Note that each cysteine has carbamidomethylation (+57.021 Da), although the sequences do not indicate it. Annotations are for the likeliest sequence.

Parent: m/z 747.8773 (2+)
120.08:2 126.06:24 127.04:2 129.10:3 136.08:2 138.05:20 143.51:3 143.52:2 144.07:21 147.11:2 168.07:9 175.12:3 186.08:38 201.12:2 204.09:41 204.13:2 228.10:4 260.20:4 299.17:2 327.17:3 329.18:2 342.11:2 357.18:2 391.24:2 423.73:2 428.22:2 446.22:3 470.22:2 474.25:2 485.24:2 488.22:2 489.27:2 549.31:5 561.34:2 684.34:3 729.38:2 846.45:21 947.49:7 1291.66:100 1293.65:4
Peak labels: none
Rank 1: unidentified

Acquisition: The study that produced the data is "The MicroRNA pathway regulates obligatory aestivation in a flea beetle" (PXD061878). Sample organism: Psylliodes chrysocephalus. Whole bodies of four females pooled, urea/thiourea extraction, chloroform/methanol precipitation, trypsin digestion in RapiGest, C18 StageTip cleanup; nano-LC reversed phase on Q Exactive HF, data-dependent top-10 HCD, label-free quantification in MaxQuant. Sample conditions: material: whole body, adult females (pool of 4). Proteins were proteolysed with trypsin. Dissociation method: HCD.